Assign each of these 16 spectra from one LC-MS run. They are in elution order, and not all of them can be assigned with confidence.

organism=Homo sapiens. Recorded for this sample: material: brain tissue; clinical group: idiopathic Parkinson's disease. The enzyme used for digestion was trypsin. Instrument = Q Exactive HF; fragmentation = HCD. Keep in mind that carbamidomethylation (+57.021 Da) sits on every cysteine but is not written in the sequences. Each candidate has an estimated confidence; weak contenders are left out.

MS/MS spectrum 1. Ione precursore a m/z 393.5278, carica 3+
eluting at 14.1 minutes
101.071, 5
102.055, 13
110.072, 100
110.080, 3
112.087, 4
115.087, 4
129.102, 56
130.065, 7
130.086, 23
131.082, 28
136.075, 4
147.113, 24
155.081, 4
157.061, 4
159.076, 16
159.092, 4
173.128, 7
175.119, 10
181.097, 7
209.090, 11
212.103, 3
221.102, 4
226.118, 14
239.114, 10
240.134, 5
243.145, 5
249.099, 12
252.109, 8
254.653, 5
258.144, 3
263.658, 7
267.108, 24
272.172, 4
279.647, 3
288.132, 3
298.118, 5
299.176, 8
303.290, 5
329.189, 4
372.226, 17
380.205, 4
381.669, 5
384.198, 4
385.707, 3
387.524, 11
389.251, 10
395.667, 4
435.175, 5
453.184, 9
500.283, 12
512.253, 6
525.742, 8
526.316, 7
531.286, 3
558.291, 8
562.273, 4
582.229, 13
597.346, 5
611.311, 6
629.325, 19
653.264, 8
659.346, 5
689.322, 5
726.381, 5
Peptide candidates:
- HEWEAHNKK, 0.99
Formula: C52H75N17O15
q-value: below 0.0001
Identified fragments: 110.072 Imm-H, 129.102 y1-H2O, 147.113 y1, 267.108 b2, 130.086 y1-NH3, 372.226 y3-NH3, 102.055 Imm-E, 582.229 b4, 249.099 b2-H2O, 387.524 precursor-H2O(3+), 389.251 y3, 239.114 a2, 453.184 b3, 653.264 b5, 252.109 HN internal, 299.176 y5(2+), 263.658 y4(2+), 512.253 y8-H2O(2+), 243.145 NK internal, 597.346 y5, 435.175 b3-H2O, 726.381 y6, 395.667 b6(2+), 159.092 Imm-W, 380.205 HNK internal

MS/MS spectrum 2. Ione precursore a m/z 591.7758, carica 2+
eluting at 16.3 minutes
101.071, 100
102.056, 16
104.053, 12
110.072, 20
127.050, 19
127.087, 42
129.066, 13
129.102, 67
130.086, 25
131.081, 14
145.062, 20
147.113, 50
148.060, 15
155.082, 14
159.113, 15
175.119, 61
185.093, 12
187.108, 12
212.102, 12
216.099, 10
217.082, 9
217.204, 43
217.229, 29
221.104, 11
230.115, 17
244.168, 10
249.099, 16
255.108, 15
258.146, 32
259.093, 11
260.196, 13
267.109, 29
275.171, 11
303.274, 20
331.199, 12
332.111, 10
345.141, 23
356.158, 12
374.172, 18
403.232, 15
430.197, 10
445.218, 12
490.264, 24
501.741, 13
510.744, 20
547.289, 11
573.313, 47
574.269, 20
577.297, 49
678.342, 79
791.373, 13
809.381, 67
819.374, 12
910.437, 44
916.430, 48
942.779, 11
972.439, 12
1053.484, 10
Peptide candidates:
- GSQTMTSSGAQK, 0.99
Formula: C45H79N15O20S
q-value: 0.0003
Identified fragments: 101.071 Imm-Q, 678.342 y7, 129.102 y1-H2O, 809.381 y8, 147.113 y1, 577.297 y6, 910.437 y9, 258.146 y2-NH3, 130.086 y1-NH3, 490.264 y5, 510.744 y10-H2O(2+), 145.062 b2, 127.050 b2-H2O, 374.172 b4, 255.108 b3-H2O, 403.232 y4, 791.373 y8-H2O, 356.158 b4-H2O, 104.053 Imm-M, 275.171 y2, 216.099 SGA internal

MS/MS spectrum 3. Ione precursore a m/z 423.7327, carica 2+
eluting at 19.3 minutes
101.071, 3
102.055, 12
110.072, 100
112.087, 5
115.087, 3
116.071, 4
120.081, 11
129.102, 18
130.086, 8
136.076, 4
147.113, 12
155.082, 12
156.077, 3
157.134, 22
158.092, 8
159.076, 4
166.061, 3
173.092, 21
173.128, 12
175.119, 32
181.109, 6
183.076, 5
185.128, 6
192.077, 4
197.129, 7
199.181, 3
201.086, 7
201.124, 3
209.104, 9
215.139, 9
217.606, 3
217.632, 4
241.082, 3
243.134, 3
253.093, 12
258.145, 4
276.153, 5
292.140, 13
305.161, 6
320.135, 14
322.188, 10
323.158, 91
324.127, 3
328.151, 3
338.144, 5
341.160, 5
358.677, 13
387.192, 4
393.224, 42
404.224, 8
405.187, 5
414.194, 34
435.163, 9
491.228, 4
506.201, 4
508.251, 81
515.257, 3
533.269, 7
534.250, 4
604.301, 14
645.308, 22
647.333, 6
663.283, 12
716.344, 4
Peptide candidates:
- KEEEAIK, 0.35
- another sequence or form, 0.65
Identified fragments: 129.102 y1-H2O, 147.113 y1, 102.055 Imm-E, 130.086 y1-NH3, 387.192 b3, 258.145 b2

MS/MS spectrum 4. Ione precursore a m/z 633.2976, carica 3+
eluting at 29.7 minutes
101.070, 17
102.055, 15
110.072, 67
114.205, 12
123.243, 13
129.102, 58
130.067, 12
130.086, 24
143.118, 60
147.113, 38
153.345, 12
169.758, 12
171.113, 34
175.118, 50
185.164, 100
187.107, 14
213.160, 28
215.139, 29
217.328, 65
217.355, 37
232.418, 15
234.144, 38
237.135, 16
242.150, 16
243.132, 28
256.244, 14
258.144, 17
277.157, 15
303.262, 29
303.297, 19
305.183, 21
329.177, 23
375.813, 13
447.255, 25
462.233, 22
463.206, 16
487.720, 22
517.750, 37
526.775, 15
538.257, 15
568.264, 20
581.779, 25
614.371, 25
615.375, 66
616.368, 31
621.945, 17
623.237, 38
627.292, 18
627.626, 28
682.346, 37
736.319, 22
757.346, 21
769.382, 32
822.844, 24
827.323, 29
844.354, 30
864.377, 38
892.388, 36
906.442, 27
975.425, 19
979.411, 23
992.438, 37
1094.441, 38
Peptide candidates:
- EVRPAESHQQLCCQR, 0.99
Formula: C75H124N28O26S2
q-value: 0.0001
Identified fragments: 110.072 Imm-H, 175.118 y1, 623.237 y4, 864.377 y6, 517.750 b9(2+), 682.346 b6, 992.438 y7, 769.382 b7, 627.626 precursor-H2O(3+) iso1, 906.442 b8, 581.779 b10(2+), 736.319 y5, 627.292 precursor-H2O(3+), 101.070 Imm-Q, 463.206 y3, 102.055 a1, 277.157 b5(2+)

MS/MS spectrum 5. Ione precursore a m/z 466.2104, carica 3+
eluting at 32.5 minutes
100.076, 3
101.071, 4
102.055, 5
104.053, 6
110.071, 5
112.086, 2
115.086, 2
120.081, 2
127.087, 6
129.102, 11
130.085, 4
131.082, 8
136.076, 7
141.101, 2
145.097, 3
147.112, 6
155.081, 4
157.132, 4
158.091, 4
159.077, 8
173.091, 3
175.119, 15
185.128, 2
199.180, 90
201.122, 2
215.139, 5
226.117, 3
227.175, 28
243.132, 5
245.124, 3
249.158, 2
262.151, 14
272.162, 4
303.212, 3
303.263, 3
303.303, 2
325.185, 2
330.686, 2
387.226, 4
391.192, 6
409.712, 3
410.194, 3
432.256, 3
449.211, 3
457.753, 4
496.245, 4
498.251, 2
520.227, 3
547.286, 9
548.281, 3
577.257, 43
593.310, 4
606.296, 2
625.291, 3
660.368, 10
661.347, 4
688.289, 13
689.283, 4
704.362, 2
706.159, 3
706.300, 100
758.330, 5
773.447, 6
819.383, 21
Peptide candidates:
- GPSAMEYNKEDR, 0.90
Formula: C57H89N17O22S
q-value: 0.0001
Identified fragments: 175.119 y1, 547.286 y4, 136.076 Imm-Y, 127.087 a2, 104.053 Imm-M, 102.055 Imm-E, 155.081 b2, 158.091 y1-NH3, 112.086 Imm-R-NH3
Likely co-fragmented peptide: LLEGEESR (2+), giving 227.175 b2, 262.151 y2, 391.192 y3, 577.257 y5, 706.300 y6, 819.383 y7

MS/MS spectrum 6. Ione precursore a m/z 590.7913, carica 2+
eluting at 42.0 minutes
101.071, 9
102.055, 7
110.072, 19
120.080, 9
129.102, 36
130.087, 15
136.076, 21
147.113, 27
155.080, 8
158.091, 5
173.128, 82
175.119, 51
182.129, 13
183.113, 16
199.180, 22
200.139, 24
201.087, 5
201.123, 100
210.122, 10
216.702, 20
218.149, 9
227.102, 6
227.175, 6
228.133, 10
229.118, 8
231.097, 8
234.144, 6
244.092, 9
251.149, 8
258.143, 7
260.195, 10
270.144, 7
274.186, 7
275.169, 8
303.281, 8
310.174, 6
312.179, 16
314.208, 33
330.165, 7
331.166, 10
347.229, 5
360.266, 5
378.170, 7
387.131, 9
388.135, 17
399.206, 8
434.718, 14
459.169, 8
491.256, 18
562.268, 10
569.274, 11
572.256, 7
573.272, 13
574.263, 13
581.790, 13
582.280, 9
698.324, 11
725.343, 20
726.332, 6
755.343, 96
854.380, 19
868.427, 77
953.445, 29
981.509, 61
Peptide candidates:
- QVVEYYSHR, 0.99
Formula: C53H77N15O16
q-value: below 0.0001
Identified fragments: 175.119 y1, 953.445 y7, 200.139 a2, 136.076 Imm-Y, 725.343 y5, 854.380 y6, 110.072 Imm-H, 312.179 y2, 581.790 precursor-H2O(2+), 210.122 b2-H2O, 228.133 b2, 562.268 y4, 582.280 precursor-NH3(2+), 101.071 a1, 399.206 y3, 102.055 Imm-E, 310.174 b3-NH3, 158.091 y1-NH3
Likely co-fragmented peptide: TVIIGEQEHR (2+), giving 201.123 b2, 314.208 b3, 698.324 y5, 755.343 y6, 868.427 y7, 981.509 y8

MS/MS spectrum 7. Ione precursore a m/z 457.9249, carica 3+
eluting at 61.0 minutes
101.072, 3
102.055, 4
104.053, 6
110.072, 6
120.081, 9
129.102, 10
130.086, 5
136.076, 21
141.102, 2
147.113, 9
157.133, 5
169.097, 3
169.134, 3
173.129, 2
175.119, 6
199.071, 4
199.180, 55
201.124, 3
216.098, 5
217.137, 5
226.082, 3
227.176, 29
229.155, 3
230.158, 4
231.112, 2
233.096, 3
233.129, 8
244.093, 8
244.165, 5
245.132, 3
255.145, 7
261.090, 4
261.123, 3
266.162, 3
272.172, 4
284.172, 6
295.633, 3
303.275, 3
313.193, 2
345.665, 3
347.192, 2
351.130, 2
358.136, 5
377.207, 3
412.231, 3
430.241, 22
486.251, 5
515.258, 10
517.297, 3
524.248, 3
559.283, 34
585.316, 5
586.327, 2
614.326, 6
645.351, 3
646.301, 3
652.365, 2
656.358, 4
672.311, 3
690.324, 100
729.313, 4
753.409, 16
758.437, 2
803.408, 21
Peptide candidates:
- RTQEVLQAVAEK, 0.90
Formula: C58H102N18O20
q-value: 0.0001
Identified fragments: 129.102 y1-H2O, 515.258 b4, 147.113 y1, 614.326 b5, 130.086 y1-NH3, 102.055 Imm-E, 230.158 a2, 517.297 y5, 645.351 y6, 101.072 Imm-Q, 347.192 y3, 586.327 a5, 758.437 y7
Likely co-fragmented peptide: ILMEGTPR (2+), giving 175.119 y1, 227.176 b2, 272.172 y2, 430.241 y4, 559.283 y5, 690.324 y6, 803.408 y7

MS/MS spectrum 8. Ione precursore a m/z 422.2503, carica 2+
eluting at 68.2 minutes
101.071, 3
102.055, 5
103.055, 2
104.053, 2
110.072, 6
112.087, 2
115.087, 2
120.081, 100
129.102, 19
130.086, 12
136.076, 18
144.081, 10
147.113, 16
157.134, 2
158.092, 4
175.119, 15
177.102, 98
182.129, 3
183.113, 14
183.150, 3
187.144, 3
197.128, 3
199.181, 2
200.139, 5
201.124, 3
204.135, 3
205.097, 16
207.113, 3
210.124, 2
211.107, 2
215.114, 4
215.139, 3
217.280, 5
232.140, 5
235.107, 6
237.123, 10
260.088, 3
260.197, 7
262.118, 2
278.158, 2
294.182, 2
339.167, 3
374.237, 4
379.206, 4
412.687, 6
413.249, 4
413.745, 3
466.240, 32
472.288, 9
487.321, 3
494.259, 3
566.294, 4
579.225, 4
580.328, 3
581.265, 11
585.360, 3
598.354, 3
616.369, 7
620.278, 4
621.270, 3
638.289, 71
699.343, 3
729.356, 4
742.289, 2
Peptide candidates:
- QVEINLK, 0.90
Formula: C37H66N10O12
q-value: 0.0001
Identified fragments: 129.102 y1-H2O, 147.113 y1, 130.086 y1-NH3, 260.197 y2, 616.369 y5, 200.139 a2, 102.055 Imm-E, 413.249 precursor-H2O(2+), 566.294 b5-H2O, 374.237 y3, 101.071 a1, 487.321 y4, 598.354 y5-H2O, 339.167 b3-H2O, 413.745 precursor-NH3(2+), 210.124 b2-H2O, 211.107 b2-NH3

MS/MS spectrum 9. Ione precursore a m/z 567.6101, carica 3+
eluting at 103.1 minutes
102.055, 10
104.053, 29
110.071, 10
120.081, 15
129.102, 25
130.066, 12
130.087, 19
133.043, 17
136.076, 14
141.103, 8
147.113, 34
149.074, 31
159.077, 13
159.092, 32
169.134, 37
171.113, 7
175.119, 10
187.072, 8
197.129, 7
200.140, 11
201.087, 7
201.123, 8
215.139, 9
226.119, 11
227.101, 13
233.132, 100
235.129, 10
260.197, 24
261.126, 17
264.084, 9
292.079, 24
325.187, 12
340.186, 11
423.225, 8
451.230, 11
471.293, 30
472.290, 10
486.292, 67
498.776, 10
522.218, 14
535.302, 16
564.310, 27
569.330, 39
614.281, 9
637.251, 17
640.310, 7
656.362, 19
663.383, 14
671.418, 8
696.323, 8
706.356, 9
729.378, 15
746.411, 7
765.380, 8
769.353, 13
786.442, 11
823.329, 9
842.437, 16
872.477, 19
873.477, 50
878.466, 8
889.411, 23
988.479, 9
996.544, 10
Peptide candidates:
- GENLEAVVCEEPQVK, 0.90
Formula: C71H117N19O27S
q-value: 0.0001
Identified fragments: 147.113 y1, 471.293 y4, 129.102 y1-H2O, 889.411 y7, 130.087 y1-NH3, 133.043 Imm-C(cam), 729.378 y6, 159.077 a2, 102.055 Imm-E, 988.479 y8, 614.281 b6, 187.072 b2, 696.323 b7-NH3

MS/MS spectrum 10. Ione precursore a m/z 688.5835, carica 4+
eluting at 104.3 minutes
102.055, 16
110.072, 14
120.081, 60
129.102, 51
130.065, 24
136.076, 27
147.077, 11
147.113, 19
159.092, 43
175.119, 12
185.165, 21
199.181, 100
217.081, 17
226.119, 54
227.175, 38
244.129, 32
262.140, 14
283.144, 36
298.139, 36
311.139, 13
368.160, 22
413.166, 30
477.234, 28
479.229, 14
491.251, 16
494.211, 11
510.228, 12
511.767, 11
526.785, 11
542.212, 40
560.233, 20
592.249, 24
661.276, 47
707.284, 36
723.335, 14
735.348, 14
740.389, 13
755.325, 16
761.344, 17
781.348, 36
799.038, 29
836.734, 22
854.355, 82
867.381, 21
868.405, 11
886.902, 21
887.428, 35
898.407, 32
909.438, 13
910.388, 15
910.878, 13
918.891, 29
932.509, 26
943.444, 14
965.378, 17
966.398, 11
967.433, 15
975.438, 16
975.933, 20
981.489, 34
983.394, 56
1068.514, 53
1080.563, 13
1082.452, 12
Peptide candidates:
- GSVILDSGHLSTASSSDDLKGEEGSFR, 0.90
Formula: C114H183N33O46
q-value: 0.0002
Identified fragments: 120.081 Imm-F, 226.119 b3-H2O, 781.348 y7, 244.129 b3, 799.038 y23(3+), 836.734 y24(3+), 886.902 y17(2+), 761.344 y22(3+), 102.055 Imm-E, 110.072 Imm-H, 943.444 y18(2+), 909.438 y8, 175.119 y1, 511.767 y9(2+)
Likely co-fragmented peptide: ILNNGHAFNVEFDDSQDK (3+), giving 147.113 y1, 227.175 b2, 262.140 y2, 477.234 y4, 707.284 y6, 854.355 y7, 981.489 b9, 983.394 y8, 1080.563 b10

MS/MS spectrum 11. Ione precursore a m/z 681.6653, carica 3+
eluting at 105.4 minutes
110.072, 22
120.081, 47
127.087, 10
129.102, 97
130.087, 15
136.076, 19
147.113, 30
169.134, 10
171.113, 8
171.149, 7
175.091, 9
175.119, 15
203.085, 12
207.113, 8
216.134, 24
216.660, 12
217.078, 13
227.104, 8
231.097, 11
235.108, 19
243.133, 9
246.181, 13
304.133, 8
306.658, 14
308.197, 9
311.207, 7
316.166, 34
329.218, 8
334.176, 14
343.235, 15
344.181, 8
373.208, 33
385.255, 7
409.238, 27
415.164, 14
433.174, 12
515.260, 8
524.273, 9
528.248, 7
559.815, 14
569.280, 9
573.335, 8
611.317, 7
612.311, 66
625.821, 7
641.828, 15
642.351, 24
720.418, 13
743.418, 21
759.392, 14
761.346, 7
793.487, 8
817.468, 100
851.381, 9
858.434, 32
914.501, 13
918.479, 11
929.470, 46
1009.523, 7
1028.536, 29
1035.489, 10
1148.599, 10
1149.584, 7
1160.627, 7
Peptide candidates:
- SAGSASTAGAPPSELFPGPGER, 0.60
- another sequence or form, 0.40
Identified fragments: 612.311 y6, 120.081 Imm-F, 175.119 y1, 641.828 y12(2+), 759.392 y7, 306.658 y6(2+), 515.260 y5, 761.346 b10

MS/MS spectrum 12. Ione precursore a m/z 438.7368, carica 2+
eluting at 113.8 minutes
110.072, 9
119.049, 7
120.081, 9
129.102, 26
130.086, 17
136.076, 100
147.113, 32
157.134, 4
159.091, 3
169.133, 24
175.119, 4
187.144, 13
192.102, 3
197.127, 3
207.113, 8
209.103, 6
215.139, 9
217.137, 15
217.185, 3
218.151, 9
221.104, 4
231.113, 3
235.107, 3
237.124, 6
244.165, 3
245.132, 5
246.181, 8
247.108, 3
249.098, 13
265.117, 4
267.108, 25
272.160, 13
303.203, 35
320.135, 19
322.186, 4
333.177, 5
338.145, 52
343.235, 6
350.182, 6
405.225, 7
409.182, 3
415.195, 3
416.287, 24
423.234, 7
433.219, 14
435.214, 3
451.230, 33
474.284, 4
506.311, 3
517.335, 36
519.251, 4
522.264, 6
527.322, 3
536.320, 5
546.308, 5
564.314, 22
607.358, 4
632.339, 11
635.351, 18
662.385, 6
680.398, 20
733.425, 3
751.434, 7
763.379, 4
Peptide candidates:
- LMLWDAK, 0.90
Formula: C41H65N9O10S
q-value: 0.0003
Identified fragments: 147.113 y1, 129.102 y1-H2O, 130.086 y1-NH3, 217.137 a2, 632.339 y5, 218.151 y2, 333.177 y3, 245.132 b2, 763.379 y6, 519.251 y4, 159.091 Imm-W
Likely co-fragmented peptide: EHALLAYTLGVK (3+), giving 246.181 y2, 267.108 b2, 303.203 y3, 338.145 b3, 416.287 y4, 451.230 b4, 517.335 y5, 564.314 b5, 635.351 b6, 680.398 y6, 751.434 y7

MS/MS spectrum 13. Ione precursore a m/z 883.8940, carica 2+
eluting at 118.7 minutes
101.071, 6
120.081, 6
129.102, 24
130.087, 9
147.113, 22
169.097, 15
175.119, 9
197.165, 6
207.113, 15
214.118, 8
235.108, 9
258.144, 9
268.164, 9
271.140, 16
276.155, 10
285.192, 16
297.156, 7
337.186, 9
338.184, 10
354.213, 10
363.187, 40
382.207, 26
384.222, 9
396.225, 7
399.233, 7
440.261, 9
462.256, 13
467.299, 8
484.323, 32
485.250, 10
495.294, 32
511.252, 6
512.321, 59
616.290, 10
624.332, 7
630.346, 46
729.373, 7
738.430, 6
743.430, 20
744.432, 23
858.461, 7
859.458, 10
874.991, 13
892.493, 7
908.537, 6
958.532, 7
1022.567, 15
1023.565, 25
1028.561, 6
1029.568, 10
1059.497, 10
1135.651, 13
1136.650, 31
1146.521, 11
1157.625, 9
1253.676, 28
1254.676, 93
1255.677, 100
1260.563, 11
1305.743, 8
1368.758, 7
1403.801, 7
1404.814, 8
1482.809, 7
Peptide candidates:
- SFGSQNSNTDIMFYR, 0.90
Formula: C76H111N21O26S
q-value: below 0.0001
Identified fragments: 207.113 a2, 1146.521 y9, 1260.563 y10, 616.290 y4, 485.250 y3, 338.184 y2, 1059.497 y8, 175.119 y1, 235.108 b2, 729.373 y5, 120.081 Imm-F, 101.071 Imm-Q
Likely co-fragmented peptide: KGVNLPGAAVDLPAVSEK (2+), giving 147.113 y1, 276.155 y2, 285.192 b3, 363.187 y3, 399.233 b4, 462.256 y4, 512.321 b5, 630.346 y6, 743.430 y7, 858.461 y8, 1022.567 b11, 1028.561 y10, 1135.651 b12, 1253.676 y13

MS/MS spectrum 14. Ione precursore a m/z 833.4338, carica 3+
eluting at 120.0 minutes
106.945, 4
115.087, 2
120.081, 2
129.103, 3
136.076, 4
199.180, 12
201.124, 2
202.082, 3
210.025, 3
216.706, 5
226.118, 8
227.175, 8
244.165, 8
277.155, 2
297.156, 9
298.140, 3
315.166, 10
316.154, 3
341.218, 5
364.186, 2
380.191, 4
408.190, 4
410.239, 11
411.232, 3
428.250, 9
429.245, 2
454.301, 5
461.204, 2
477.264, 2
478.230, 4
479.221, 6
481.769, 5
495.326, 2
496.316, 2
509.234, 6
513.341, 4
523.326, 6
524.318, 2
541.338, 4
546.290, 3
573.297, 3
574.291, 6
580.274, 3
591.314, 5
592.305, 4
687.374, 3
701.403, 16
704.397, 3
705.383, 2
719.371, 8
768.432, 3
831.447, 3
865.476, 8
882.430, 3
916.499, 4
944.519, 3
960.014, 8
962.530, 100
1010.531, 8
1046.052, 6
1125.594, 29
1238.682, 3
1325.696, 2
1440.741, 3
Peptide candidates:
- (-17.03)-QAPQATSGLMEPPGPSTPIVQRPR, 0.90
Formula: C108H176N32O34S
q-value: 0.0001
Identified fragments: 701.403 y13(2+), 1010.531 y19(2+), 960.014 y18(2+), 1046.052 y20(2+), 479.221 b5, 408.190 b4, 380.191 a4, 916.499 y17(2+), 580.274 b6, 831.447 y15(2+)
Likely co-fragmented peptide: LINSLYPPGQEPIPK (2+), giving 227.175 b2, 244.165 y2, 341.218 b3, 428.250 b4, 454.301 y4, 541.338 b5, 704.397 b6, 768.432 y7, 865.476 y8, 962.530 y9, 1125.594 y10, 1238.682 y11

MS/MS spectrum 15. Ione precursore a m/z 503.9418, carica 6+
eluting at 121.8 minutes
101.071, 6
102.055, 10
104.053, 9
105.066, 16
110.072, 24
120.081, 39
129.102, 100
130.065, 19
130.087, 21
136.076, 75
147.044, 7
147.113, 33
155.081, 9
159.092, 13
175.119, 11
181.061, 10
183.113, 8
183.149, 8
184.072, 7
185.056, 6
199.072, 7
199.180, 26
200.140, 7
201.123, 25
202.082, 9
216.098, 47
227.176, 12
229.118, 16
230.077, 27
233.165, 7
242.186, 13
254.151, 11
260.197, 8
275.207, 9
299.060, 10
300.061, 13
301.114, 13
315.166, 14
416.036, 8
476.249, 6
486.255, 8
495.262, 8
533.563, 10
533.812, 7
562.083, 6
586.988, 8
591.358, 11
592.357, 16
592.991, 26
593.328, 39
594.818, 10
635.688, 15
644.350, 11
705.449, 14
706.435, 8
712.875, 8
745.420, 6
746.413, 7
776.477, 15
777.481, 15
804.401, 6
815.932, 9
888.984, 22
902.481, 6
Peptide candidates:
- SQVETDDLILKPGVVHVIDVDRGEEKK, 0.90
Formula: C131H220N36O45
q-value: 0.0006
Identified fragments: 129.102 y1-H2O, 216.098 b2, 593.328 y16(3+) iso1, 147.113 y1, 592.991 y16(3+), 110.072 Imm-H, 888.984 y16(2+), 130.087 y1-NH3, 635.688 y17(3+), 315.166 b3, 644.350 y11(2+), 254.151 PGV internal, 594.818 y10(2+), 102.055 Imm-E, 275.207 y2, 712.875 y12(2+), 746.413 y6, 199.072 b2-NH3, 101.071 Imm-Q

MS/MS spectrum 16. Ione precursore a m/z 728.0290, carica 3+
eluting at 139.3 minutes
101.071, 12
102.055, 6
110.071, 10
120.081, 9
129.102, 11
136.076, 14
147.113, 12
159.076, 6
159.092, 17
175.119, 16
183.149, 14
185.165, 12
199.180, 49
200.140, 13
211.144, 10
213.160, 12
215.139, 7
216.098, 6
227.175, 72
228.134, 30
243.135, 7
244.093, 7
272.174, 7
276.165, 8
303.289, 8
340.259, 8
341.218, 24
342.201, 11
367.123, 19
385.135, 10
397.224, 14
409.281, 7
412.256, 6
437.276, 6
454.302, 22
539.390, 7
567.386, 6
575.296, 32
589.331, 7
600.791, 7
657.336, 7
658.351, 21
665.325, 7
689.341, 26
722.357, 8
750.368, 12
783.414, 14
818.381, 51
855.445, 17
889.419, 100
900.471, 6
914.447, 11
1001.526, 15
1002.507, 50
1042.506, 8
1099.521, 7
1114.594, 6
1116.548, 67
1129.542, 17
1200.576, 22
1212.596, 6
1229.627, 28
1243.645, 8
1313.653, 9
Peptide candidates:
- QDGTAPLWIASQMGHSEVVR, 0.99
Formula: C94H148N28O30S
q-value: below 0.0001
Identified fragments: 1200.576 y11, 855.445 y15(2+), 1129.542 y10, 159.092 Imm-W, 175.119 y1, 397.224 PLW internal, 783.414 y7, 750.368 y13(2+), 101.071 a1, 914.447 y8, 110.071 Imm-H, 385.135 b4-NH3, 1313.653 y12, 1042.506 y9, 722.357 precursor-NH3(3+), 589.331 y5, 600.791 y11(2+), 244.093 b2, 665.325 b7-H2O, 657.336 y12(2+), 102.055 Imm-E, 216.098 a2